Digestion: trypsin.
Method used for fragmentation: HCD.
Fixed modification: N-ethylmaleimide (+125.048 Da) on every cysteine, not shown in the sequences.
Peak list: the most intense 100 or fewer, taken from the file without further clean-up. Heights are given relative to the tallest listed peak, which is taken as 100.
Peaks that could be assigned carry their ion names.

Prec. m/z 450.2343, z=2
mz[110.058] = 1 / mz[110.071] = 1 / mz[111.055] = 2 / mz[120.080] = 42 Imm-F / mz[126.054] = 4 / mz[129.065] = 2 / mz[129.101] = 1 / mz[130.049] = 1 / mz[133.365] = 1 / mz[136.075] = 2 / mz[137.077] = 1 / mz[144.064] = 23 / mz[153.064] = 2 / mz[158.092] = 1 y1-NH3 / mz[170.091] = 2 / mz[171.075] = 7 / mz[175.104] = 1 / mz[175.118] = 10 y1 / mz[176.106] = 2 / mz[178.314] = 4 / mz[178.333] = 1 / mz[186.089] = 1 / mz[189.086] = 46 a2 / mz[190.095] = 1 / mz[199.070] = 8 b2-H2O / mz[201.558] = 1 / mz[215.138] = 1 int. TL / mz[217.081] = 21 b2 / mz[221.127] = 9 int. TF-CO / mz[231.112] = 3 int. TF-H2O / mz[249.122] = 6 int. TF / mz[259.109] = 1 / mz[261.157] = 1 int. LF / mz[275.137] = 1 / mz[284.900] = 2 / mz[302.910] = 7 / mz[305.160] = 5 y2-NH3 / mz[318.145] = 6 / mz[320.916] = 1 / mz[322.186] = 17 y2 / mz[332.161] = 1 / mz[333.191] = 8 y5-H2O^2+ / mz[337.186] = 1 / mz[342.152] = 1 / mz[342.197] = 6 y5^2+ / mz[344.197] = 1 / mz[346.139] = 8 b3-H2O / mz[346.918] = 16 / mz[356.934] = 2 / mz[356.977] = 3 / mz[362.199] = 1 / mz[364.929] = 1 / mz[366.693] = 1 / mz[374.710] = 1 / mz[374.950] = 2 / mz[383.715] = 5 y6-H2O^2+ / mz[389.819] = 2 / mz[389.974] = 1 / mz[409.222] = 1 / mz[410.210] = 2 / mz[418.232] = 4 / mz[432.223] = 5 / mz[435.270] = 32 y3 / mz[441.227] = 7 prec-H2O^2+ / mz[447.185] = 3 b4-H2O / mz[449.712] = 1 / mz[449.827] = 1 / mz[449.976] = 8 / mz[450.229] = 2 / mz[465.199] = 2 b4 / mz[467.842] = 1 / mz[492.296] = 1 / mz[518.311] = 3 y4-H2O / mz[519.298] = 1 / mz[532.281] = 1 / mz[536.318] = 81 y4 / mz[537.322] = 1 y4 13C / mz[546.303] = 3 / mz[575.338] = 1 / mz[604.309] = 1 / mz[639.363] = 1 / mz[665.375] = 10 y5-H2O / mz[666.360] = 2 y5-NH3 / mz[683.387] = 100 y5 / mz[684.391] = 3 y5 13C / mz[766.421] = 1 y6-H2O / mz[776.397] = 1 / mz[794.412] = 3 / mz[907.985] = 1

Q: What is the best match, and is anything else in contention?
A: DTFTLFR
Probability correct: 0.99

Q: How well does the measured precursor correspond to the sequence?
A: Compared with the calculated m/z (450.2347), the error amounts to -0.9 ppm.

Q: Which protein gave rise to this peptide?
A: Uncharacterized protein (AAT19DRAFT_14044, A0A2T0AAK2, Rhodotorula toruloides), residues 40 to 46; the same sequence is also encoded elsewhere (other genes: 3).

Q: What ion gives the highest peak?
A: The m/z 683.387 peak is y5, meaning the last 5 residues (FTLFR), charge 1+.